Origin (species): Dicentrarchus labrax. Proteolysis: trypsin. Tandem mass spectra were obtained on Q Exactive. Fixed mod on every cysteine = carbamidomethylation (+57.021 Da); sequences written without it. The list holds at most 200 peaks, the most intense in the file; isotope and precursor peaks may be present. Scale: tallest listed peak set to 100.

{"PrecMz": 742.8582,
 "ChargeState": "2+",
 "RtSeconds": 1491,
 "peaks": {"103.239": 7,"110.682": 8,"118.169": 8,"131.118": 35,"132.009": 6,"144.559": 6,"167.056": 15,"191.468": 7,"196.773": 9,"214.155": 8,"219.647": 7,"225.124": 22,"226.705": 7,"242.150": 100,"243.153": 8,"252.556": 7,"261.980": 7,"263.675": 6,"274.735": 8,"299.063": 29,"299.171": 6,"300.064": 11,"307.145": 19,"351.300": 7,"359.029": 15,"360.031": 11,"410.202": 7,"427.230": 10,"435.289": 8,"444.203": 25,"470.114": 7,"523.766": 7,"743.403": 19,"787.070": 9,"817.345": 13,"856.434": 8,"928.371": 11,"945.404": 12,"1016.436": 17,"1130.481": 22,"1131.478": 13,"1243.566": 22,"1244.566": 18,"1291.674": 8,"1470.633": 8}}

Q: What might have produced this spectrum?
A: LQINAQNCVHCK
Match confidence: high

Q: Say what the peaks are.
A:
b2 242.150
y3 444.203
b2-17 225.124
y9 1130.481
y10 1243.566
y2 307.145
y10 isotope 1244.566
y8 1016.436
y9 isotope 1131.478
y6 817.345
y7 945.404
y7-17 928.371
int. QINA 427.230
a2 214.155
b2 isotope 243.153
int. INA 299.171

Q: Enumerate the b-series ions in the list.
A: b2.

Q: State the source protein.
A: Electron transfer flavoprotein-ubiquinone oxidoreductase (etfdh, A0A8C4HPZ1), residues 586 to 597.